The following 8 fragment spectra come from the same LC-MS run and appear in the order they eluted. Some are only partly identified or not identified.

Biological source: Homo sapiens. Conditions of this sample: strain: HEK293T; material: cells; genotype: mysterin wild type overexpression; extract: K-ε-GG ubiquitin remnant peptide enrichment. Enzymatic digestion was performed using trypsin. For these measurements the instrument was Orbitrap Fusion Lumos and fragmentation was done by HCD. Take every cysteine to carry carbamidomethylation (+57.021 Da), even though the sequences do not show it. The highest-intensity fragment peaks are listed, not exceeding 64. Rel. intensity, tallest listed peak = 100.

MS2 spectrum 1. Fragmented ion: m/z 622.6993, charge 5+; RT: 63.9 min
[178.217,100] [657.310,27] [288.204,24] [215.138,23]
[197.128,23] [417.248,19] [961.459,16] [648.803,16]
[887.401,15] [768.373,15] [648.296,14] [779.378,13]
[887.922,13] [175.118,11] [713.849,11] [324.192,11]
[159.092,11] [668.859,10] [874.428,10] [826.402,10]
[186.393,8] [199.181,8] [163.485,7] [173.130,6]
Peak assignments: y1 175.118, y2 288.204, y3 417.248, y7 874.428, y8 961.459, y11++ 657.310, y12++ 713.849, y13++ 779.378, y15++ 887.401, y11-H2O++ 648.296, y11-NH3++ 648.803, b3-H2O 324.192, b12-NH3++ 768.373, a2 215.138, immonium W 159.092
Likeliest peptide: EIVAQHTK[GG]EWSEMINTHSAEEQEIR (confidence 0.90)
Error: +1.0 ppm
Matched intensity: 56%
Order taken from the database: E1-W10, S11-E12, N15-H17, A19-Q22

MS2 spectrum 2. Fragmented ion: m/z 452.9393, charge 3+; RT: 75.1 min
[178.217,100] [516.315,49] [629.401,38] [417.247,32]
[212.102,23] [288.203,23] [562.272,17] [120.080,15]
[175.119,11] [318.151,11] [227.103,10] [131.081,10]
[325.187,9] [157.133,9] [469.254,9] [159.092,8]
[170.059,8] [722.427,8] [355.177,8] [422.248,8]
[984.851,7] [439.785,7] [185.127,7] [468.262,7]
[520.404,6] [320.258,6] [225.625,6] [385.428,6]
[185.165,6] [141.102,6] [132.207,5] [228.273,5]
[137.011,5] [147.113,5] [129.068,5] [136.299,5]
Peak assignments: y1 175.119, y2 288.203, y3 417.247, y4 516.315, y5 629.401, b3-H2O 355.177, b4-H2O 468.262, b4-NH3 469.254
Likeliest peptide: QMLLK[GG]LVELR (confidence 0.99)
Error: +0.1 ppm
Matched intensity: 35%
Order taken from the database: Q1-K5

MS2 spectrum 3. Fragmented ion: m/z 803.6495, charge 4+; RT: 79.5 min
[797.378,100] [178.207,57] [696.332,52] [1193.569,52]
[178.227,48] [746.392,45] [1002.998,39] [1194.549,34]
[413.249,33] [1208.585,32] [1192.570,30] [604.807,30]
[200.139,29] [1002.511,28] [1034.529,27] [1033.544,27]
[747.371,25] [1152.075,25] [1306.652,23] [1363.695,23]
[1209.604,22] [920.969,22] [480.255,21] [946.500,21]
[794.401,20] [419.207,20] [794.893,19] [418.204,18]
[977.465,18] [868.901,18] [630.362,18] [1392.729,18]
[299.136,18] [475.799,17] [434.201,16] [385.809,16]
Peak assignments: y4 480.255, y6 696.332, y7 797.378, y11 1208.585, y11++ 604.807, b2 200.139, b12++ 747.371, b15++ 920.969, b16++ 1002.511, PSN internal 299.136
Likeliest peptide: AKPEPDILEEEK[GG]IYAYPSNITSETGFR (confidence 0.85) or AK[GG]PEPDILEEEKIYAYPSNITSETGFR (confidence 0.05)
Error: -1.0 ppm
Matched intensity: 34%
Order taken from the database: A1-K2, P3-K12, I13-A15, P17-I20, S22-E23, T24-R27

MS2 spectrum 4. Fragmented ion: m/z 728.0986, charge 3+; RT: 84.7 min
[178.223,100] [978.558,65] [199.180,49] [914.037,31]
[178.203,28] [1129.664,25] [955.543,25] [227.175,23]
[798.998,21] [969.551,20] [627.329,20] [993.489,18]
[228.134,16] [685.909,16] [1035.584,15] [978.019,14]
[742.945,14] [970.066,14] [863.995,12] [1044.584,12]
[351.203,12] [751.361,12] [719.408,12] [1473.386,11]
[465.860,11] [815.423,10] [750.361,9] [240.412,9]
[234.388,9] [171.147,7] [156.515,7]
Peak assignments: y8 1129.664, y10++ 685.909, y12++ 798.998, y14++ 914.037, y15++ 978.558, b2 227.175, y15-H2O++ 969.551, a2 199.180
Likeliest peptide: LIETELLQLTQLELK[GG]RK (confidence 0.70) or LIETELLQLTQLELKRK[GG] (confidence 0.15)

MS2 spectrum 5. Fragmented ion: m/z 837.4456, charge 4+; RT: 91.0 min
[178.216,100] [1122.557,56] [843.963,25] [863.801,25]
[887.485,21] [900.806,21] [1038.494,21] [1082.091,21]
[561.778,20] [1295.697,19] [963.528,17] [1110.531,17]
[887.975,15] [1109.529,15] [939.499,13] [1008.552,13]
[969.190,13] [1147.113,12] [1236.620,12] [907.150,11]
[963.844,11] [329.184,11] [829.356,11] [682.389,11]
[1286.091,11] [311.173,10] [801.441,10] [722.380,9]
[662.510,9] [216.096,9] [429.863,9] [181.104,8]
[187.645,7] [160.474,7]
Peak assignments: y9 1122.557, y9++ 561.778, y14++ 843.963, y15++ 887.485, y16++ 1008.552, y17++ 1082.091, y21+++ 863.801, y23+++ 939.499, b3 329.184, b3-H2O 311.173
Likeliest peptide: LSQMAVQGLQQFK[GG]SPLLQLPHIEEDNLR (confidence 0.90)
Error: +0.9 ppm
Matched intensity: 36%
Order taken from the database: L1-Q3, M4-A5, V6-Q7, G8-Q11, P15-L19, P20-R28

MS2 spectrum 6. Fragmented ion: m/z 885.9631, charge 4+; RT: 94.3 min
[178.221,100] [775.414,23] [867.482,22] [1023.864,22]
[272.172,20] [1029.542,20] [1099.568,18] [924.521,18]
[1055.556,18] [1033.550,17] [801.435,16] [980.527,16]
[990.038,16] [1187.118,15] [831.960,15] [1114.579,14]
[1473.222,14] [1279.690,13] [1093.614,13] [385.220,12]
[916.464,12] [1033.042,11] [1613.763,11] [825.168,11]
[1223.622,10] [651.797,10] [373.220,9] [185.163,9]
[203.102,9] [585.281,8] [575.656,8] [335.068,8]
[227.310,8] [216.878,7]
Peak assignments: y3 373.220, y8 980.527, y9 1093.614, y10 1279.690, y13++ 775.414, y14++ 831.960, y15++ 867.482, y18++ 1033.042, y19++ 1114.579, y18++ iso1 1033.550
Likeliest peptide: ILK[GG]QPSTQSDTYSMLALGNVWLQTLHQPTR (confidence 0.90)
Error: +1.1 ppm
Matched intensity: 28%
Order taken from the database: I1-T11, S13-L15, G18-V20, Q23-Q27, P28-R30

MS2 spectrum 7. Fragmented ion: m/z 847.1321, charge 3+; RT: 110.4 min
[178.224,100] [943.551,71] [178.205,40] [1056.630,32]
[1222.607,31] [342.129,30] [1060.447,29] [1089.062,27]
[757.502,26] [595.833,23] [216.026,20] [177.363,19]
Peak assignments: y7 757.502, y9 943.551, y10 1056.630, PED internal 342.129
Likeliest peptide: VLDK[GG]NMTIPEDILGEIAVSIVR (confidence 0.60)

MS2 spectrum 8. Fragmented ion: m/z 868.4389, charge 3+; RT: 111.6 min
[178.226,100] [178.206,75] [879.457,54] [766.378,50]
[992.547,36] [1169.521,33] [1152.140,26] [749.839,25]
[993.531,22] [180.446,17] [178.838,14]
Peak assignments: y6 766.378, y7 879.457, y8 992.547, b10 1169.521, b13++ 749.839
Likeliest peptide: [Gln->pyro-Glu]-QVEK[GG]ANEAMAIDTLLISDELFR (confidence 0.60)